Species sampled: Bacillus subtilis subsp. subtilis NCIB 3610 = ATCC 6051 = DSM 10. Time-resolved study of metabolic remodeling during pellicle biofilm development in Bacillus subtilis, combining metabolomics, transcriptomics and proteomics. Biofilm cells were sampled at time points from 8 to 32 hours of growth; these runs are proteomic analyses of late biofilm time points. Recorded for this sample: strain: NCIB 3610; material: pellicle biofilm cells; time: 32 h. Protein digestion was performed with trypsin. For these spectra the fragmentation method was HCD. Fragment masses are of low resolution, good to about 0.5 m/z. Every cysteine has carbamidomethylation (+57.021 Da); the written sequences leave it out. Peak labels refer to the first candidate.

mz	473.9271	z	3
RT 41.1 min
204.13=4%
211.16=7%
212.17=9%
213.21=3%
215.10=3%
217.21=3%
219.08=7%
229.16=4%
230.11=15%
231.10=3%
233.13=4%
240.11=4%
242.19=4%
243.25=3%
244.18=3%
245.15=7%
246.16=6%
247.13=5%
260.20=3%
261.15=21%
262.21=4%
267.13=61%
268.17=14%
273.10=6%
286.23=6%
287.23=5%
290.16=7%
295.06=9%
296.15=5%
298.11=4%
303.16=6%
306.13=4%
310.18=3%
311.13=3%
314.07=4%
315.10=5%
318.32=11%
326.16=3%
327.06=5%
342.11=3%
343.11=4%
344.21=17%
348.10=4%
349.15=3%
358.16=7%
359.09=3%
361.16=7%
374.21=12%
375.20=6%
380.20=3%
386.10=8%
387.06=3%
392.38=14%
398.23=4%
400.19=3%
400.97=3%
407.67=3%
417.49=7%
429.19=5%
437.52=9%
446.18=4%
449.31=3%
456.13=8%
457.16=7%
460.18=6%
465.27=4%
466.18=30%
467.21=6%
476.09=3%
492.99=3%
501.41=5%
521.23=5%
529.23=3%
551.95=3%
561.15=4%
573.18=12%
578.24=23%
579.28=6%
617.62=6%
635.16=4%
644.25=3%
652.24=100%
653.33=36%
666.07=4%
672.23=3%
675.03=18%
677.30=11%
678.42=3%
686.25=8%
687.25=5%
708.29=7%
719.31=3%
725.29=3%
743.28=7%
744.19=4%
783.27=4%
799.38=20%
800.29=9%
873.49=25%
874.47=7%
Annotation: 204.13 is y2 +GK, 261.15 is y3 +G, 374.21 is y4 +I, 521.23 is y5 +F, 578.24 is y6 +G, 677.30 is y7 +V, 873.49 is y9 +PV, 437.52 is y9^2, 675.03 is y13^2, 644.25 is b6, 743.28 is b7 +V, 579.28 is y6 isotope, 678.42 is y7 isotope, 744.19 is b7 isotope, 874.47 is y9 isotope
Sequence: AN[Deamidated]MTKPVVGFIGGK
Probability: 95%
Runners-up: -
Calculated monoisotopic mass: 1418.7592 Da; Precursor error: +0.2 ppm; Intensity explained: 19%; Bond coverage: 9 of 13; Neutral mass: 1418.759 Da; Order not shown by the fragments: N2-K5, G13-K14